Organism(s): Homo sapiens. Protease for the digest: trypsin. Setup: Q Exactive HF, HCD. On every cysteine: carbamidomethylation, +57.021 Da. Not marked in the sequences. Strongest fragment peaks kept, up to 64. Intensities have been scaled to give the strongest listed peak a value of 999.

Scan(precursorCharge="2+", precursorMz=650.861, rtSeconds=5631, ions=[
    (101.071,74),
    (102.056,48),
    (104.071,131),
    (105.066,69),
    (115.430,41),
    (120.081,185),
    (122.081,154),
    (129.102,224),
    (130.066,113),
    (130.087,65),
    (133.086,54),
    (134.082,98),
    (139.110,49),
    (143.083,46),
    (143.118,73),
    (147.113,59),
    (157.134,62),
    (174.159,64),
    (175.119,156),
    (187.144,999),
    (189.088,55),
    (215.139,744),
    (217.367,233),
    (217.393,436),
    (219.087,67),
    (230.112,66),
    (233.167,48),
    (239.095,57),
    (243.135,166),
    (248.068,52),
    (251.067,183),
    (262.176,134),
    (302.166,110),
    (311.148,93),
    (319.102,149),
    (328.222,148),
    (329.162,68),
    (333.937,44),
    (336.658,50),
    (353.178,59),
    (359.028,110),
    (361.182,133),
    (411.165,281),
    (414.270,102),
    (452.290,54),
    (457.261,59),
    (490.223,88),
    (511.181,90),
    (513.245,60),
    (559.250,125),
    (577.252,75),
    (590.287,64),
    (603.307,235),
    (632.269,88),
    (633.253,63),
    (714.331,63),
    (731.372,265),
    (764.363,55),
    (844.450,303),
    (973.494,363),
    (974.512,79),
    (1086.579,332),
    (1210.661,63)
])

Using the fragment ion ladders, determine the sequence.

The uncharged mass of the precursor at m/z 650.861 (2+) is 1299.707 Da.

y ions in order from the C-terminus, measured from water plus a proton (19.018):
y1 175.119: +156.101 = R
y 361.182: +186.063 = possibly W, or A + D, or E + G (order not shown)
y 490.223: +129.041 = E
y 603.307: +113.084 = L/I
y 731.372: +128.065 = Q
y 844.450: +113.078 = L/I
y 973.494: +129.044 = E
y 1086.579: +113.085 = L/I
End of the y ladder to MH+: 214.14 = possibly L/I + T (order not shown)

b-ion series, N-terminus onward, starting at 1.007 (a proton):
b2 215.139: +214.132 = possibly L/I + T (order not shown)
b3 328.222: +113.083 = L/I
b4 457.261: +129.039 = E

These singly charged ions give only part of the sequence: [214.132]LELQLE[186.063]R. L stands for leucine or isoleucine, which have the same mass.

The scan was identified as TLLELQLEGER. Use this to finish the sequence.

TL weighs 214.132, for the gap of 214.132.
GE weighs 186.064, for the gap of 186.063.
Its calculated mass is 1299.703 Da, and the precursor gives 1299.707.

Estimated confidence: 0.99
Marked peaks: 101.071 immonium Q, 102.056 immonium E, 175.119 y1, 187.144 a2, 215.139 b2, 243.135 int(LE), 328.222 b3, 361.182 y3, 457.261 b4, 490.223 y4, 603.307 y5, 714.331 y6-NH3, 731.372 y6, 844.450 y7, 973.494 y8, 1086.579 y9